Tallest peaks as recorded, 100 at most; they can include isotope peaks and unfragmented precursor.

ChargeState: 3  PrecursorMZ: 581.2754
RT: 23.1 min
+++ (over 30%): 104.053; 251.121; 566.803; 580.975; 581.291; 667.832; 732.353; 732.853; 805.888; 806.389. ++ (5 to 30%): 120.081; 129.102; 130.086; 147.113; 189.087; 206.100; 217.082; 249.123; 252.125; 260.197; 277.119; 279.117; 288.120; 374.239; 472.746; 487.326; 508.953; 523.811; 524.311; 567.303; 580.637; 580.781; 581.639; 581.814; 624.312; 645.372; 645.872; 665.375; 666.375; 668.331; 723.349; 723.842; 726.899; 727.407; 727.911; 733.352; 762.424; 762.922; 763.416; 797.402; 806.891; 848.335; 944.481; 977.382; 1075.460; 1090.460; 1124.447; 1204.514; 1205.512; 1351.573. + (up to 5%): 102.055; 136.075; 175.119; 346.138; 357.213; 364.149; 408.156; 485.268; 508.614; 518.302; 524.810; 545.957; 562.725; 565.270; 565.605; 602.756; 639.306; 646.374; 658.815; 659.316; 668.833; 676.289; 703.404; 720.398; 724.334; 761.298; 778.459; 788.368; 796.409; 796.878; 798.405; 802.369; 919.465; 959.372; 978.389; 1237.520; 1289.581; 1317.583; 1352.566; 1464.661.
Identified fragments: 147.113 [y1] | 260.197 [y2] | 374.239 [y3] | 487.326 [y4] | 703.404 [y6] | 919.465 [y8] | 566.803 [y10²⁺] | 624.312 [y11²⁺] | 667.832 [y12²⁺] | 732.353 [y13²⁺] | 805.888 [y14²⁺] | 279.117 [b2] | 408.156 [b3] | 129.102 [y1-H2O] | 130.086 [y1-NH3] | 357.213 [y3-NH3] | 723.349 [y13-H2O²⁺] | 796.878 [y14-H2O²⁺] | 251.121 [a2] | 249.123 [int(FE-CO)] | 277.119 [int(FE)] | 102.055 [immonium E] | 104.053 [immonium M] | 120.081 [immonium F] | 252.125 [a2 iso1] | 567.303 [y10²⁺ iso1] | 668.331 [y12²⁺ iso1] | 668.833 [y12²⁺ iso2] | 732.853 [y13²⁺ iso1] | 733.352 [y13²⁺ iso2] | 806.389 [y14²⁺ iso1] | 806.891 [y14²⁺ iso2]
Sequence: MFESDGRSETDLNLK, confident
Theoretical neutral mass: 1740.7989 Da
Share of listed intensity explained: 53%
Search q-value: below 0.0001
Residues the ladder does not order: G6-R7, S8-E9, T10-D11
Likely also present: DTFMFTNKR [z=2] - 175.119 [y1] | 217.082 [b2] | 364.149 [b3] | 518.302 [y4] | 665.375 [y5] | 796.409 [y6]

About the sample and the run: The study's record names Cellulophaga lytica and Pseudosulfitobacter pseudonitzschiae. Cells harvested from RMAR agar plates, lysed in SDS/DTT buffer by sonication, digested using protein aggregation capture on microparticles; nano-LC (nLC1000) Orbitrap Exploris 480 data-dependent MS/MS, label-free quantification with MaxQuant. Conditions of this sample: material: cells from agar colonies; medium: RMAR agar (1.2% agar). Enzyme: trypsin. Spectra were acquired by HCD fragmentation; the instrument was Orbitrap Exploris 480.